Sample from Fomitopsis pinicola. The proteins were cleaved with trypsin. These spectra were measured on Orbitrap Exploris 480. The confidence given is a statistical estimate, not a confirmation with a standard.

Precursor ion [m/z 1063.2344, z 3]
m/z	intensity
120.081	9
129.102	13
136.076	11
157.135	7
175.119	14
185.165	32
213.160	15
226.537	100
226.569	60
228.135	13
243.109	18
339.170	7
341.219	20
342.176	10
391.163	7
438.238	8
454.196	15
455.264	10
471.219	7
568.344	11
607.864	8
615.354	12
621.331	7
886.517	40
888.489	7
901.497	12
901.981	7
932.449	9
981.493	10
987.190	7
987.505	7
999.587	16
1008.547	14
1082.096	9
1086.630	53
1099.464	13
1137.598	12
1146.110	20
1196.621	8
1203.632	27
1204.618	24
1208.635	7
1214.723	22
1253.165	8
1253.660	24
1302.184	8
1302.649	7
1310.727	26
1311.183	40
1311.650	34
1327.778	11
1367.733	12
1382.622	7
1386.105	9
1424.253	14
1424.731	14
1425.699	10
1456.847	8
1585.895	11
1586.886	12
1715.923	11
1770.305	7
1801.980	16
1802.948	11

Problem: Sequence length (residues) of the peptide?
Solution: Number of residues: 28.

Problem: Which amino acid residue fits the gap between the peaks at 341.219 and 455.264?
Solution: The separation is 114.045, consistent with asparagine (N) at residue mass 114.043.

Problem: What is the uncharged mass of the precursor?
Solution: 3186.681 Da [(m/z − 1.00728) × 3].

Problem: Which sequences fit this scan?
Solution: LVQNLDVDQFTLSEEELKSISALNVNLR [99%]

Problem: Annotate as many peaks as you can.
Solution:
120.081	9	imm. F
129.102	13	?
136.076	11	?
157.135	7	?
175.119	14	y1
185.165	32	a2
213.160	15	b2
226.537	100	?
226.569	60	?
228.135	13	internal VQ
243.109	18	internal QN
339.170	7	?
341.219	20	b3
342.176	10	internal VQN
391.163	7	internal DQF
438.238	8	b4-NH3
454.196	15	?
455.264	10	b4
471.219	7	internal QNLD
568.344	11	b5
607.864	8	y11++
615.354	12	y5
621.331	7	?
886.517	40	y8
888.489	7	?
901.497	12	y16++
901.981	7	?
932.449	9	?
981.493	10	?
987.190	7	?
987.505	7	?
999.587	16	y9
1008.547	14	y18++
1082.096	9	y19++
1086.630	53	y10
1099.464	13	?
1137.598	12	y20-NH3++
1146.110	20	y20++
1196.621	8	?
1203.632	27	y21++
1204.618	24	?
1208.635	7	?
1214.723	22	y11
1253.165	8	y22++
1253.660	24	y22++ iso1
1302.184	8	y23-NH3++
1302.649	7	?
1310.727	26	?
1311.183	40	?
1311.650	34	?
1327.778	11	?
1367.733	12	?
1382.622	7	?
1386.105	9	?
1424.253	14	y25++
1424.731	14	?
1425.699	10	?
1456.847	8	y13
1585.895	11	y14
1586.886	12	y14 iso1
1715.923	11	?
1770.305	7	?
1801.980	16	y16
1802.948	11	?